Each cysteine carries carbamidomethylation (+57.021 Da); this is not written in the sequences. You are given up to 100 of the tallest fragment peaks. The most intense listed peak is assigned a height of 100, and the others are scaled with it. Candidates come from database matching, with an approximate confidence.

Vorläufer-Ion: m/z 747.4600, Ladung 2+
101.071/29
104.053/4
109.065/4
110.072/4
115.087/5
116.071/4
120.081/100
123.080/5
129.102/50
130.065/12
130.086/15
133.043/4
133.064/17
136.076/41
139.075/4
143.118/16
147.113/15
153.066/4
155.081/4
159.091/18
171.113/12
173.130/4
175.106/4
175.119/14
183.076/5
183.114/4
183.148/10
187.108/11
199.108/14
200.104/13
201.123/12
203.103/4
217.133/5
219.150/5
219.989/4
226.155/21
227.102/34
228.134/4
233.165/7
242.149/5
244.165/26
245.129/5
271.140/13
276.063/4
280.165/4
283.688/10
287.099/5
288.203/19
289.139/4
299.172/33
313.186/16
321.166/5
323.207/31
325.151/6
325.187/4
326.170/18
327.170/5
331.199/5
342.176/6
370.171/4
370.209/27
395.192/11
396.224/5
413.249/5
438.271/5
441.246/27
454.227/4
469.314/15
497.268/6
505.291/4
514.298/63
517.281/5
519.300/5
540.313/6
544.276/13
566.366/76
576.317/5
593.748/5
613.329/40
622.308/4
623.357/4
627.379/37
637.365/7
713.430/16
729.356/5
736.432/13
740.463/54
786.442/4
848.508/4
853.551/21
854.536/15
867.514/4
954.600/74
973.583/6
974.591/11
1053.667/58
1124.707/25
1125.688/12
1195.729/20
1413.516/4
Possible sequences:
1. AVQAAVTILIPELR (very strong)
Formula: C68H120N18O19
Calculated mass: 1492.8977 Da
Bond coverage: 11 of 13
Source protein: Mitogen-activated protein kinase kinase kinase 15 (MAP3K15, Q6ZN16)
Residues: 1123-1136
Species: Homo sapiens
Ion assignments:
175.119 → y1
288.203 → y2
514.298 → y4
627.379 → y5
740.463 → y6
853.551 → y7
954.600 → y8
1053.667 → y9
1124.707 → y10
171.113 → b2
299.172 → b3
370.209 → b4
441.246 → b5
540.313 → b6
497.268 → y4-17
623.357 → b7-18
736.432 → b8-18
143.118 → a2
413.249 → a5
242.149 → internal AAV
271.140 → internal QAA
101.071 → immonium Q

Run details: Sampled organism(s): Homo sapiens. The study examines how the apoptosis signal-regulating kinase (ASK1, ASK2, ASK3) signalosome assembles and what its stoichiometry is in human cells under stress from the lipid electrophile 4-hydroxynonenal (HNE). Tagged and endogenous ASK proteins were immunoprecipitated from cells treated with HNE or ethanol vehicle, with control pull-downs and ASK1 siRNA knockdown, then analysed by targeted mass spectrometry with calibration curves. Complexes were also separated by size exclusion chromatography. Sample details: tag: FLAG. Digested with trypsin. The method of fragmentation was HCD.